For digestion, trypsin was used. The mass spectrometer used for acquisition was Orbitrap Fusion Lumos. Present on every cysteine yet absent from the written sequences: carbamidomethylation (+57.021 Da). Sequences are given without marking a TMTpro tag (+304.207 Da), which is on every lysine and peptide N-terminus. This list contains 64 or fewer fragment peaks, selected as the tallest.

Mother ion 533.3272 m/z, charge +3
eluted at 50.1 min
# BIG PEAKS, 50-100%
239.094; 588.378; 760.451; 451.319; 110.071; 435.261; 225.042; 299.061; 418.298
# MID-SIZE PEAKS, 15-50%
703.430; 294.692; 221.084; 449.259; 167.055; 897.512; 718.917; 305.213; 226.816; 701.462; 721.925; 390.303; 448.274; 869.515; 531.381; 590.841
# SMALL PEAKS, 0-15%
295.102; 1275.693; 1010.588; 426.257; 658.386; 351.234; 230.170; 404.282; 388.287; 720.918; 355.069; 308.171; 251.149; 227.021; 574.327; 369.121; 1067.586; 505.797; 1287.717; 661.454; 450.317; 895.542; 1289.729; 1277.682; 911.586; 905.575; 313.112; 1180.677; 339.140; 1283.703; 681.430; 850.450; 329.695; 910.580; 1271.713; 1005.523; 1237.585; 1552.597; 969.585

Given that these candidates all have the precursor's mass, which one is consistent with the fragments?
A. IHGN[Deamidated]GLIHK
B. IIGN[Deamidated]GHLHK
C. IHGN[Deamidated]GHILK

Candidate B. Matched b and y ions: 13 for A, 19 for B and 5 for C.

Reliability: almost certain
Labelled peaks: 110.07 imm. H, 251.15 internal HL, 294.69 y2²⁺, 305.21 cleaved tag, 308.17 internal GHL, 351.23 y3²⁺, 390.30 a1, 418.30 b1, 448.27 y5²⁺, 449.26 b6²⁺, 451.32 y1, 505.80 b7²⁺, 531.38 b2, 574.33 b8²⁺, 588.38 y2, 590.84 y8²⁺, 701.46 y3, 703.43 b4, 760.45 b5, 869.52 a6, 895.54 y5, 897.51 b6, 1010.59 b7, 1067.59 y7, 1180.68 y8